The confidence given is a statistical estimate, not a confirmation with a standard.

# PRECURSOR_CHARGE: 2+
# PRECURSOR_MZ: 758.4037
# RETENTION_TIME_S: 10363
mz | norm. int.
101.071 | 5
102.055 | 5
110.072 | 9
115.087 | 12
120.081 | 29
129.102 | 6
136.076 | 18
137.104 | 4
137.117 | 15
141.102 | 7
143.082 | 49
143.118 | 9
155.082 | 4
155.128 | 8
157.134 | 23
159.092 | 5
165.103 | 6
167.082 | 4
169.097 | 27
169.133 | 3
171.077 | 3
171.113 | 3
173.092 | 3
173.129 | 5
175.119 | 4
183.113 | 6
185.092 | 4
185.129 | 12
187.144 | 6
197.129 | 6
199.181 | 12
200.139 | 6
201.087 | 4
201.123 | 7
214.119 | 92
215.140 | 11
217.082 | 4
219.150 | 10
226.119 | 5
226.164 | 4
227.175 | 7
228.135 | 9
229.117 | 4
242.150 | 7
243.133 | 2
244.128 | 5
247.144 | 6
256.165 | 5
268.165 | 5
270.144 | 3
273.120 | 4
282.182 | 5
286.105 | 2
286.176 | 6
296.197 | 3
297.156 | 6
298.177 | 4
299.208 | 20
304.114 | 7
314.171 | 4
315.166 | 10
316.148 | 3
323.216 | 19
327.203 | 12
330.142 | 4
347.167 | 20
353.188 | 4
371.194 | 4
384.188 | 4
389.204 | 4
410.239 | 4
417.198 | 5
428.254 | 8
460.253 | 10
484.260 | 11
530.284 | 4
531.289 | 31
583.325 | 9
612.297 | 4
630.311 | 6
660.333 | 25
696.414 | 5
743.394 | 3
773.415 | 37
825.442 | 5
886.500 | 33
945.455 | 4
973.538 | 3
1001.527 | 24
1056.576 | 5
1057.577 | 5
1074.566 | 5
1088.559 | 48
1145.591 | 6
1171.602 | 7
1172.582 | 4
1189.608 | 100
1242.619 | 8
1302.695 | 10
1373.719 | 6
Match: AAAITSDILEALGRD - 99%
Modified residues: none
Formula: C64H110N18O24
Explained intensity: 67%
Bond coverage: 11 of 14
Taxon: Homo sapiens
Explained peaks: [(102.055, "imm E"), (115.087, "a2"), (143.082, "b2"), (143.118, "internal-LG-CO"), (157.134, "internal-AI-CO"), (171.113, "internal-LG"), (173.092, "internal-EA-CO"), (185.129, "internal-AI"), (187.144, "internal-IT-CO"), (197.129, "internal-IT-H2O"), (199.181, "internal-IL-CO"), (201.087, "internal-EA"), (201.123, "internal-DI-CO"), (214.119, "b3"), (215.140, "internal-IT"), (227.175, "internal-IL"), (229.117, "internal-DI"), (242.150, "internal-ALG"), (243.133, "internal-LE"), (256.165, "internal-AAI"), (268.165, "internal-AIT-H2O"), (273.120, "y2-NH3"), (286.105, "internal-TSD-H2O"), (286.176, "internal-AIT"), (299.208, "a4"), (304.114, "internal-TSD"), (314.171, "internal-LEA"), (327.203, "b4"), (330.142, "y3-NH3"), (347.167, "y3"), (371.194, "internal-EALG"), (410.239, "b5-H2O"), (417.198, "internal-ITSD"), (428.254, "b5"), (460.253, "y4"), (531.289, "y5"), (612.297, "b7-H2O"), (630.311, "b7"), (660.333, "y6"), (743.394, "b8"), (773.415, "y7"), (886.500, "y8"), (1001.527, "y9"), (1088.559, "y10"), (1171.602, "y11-H2O"), (1172.582, "y11-NH3"), (1189.608, "y11"), (1302.695, "y12"), (1373.719, "y13")]

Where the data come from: The sample under study is from Homo sapiens. Conditions of this sample: material: breast tumour tissue (FFPE) spiked with super-SILAC mix. For these spectra the fragmentation method was HCD.